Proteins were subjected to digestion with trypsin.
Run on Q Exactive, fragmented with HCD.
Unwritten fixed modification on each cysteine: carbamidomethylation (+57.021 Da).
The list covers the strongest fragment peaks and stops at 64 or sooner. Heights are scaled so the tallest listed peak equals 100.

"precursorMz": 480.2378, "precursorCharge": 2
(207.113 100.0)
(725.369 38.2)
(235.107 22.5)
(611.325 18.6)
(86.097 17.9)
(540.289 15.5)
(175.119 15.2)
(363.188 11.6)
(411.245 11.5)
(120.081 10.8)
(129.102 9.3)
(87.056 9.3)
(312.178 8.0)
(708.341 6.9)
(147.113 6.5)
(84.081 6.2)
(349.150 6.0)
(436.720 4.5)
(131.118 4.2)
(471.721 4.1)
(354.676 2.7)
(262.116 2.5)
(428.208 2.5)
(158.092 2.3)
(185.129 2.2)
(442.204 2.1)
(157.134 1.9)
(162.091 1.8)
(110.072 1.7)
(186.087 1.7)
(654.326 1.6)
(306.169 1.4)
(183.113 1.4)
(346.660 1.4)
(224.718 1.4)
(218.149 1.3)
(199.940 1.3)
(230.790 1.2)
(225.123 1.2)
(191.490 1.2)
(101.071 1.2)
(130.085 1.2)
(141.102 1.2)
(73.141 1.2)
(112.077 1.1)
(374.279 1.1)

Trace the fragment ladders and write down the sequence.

The precursor ion (m/z 480.2378, charge 2+) has a neutral mass of 958.461 Da.

y ions: C-terminus first, starting mass water plus a proton (19.018):
y1 175.119: +156.101 = R
y2 312.178: +137.059 = H
y3 411.245: +99.067 = V
y4 540.289: +129.044 = E
y5 611.325: +71.036 = A
y6 725.369: +114.044 = N
Spacing between the final y ion and MH+: 234.10 = a gap that fits A + Y, or F + S, or H + P (order open)

The b series goes from the N-terminus, and its starting value is a proton (1.007):
b2 235.107: +234.100 = a gap that fits A + Y, or F + S, or H + P (order open)
b3 349.150: +114.043 = N

Together the steps give (234.100 Da)NAEVHR, with each open stretch written as its mass.

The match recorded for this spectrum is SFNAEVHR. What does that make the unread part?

234.100 = SF (calculated 234.100)
Its calculated mass is 958.462 Da, and the precursor gives 958.461.

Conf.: very high, 99%
Assignments:
m/z 87.056: immonium N
m/z 110.072: immonium H
m/z 120.081: immonium F
m/z 158.092: y1-NH3
m/z 175.119: y1
m/z 186.087: internal NA
m/z 207.113: a2
m/z 235.107: b2
m/z 262.116: internal FN
m/z 306.169: y5++
m/z 312.178: y2
m/z 349.150: b3
m/z 354.676: y6-NH3++
m/z 363.188: y6++
m/z 411.245: y3
m/z 428.208: y7-NH3++
m/z 436.720: y7++
m/z 471.721: precursor-NH3++
m/z 540.289: y4
m/z 611.325: y5
m/z 708.341: y6-NH3
m/z 725.369: y6